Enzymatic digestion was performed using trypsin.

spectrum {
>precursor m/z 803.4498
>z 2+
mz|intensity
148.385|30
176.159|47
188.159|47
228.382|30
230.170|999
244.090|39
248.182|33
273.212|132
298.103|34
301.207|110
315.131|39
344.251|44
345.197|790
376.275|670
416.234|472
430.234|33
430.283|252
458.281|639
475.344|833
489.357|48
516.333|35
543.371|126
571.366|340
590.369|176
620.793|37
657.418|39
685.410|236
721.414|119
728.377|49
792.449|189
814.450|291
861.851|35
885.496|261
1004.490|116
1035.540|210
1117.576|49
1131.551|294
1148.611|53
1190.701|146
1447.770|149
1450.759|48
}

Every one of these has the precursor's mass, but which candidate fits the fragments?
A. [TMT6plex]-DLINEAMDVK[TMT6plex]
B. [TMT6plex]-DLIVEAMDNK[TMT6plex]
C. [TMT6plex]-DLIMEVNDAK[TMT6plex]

Option A. Matches among the b and y ions: 14 for A, 6 for B and 6 for C.

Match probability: 99%
Ion assignments: 230.170 (tag ion), 315.131 (int NEA), 345.197 (b1), 376.275 (y1), 430.283 (a2), 458.281 (b2), 475.344 (y2), 543.371 (a3), 571.366 (b3), 590.369 (y3), 657.418 (a4), 685.410 (b4), 721.414 (y4), 792.449 (y5), 814.450 (b5), 885.496 (b6), 1035.540 (y7), 1131.551 (b8), 1148.611 (y8)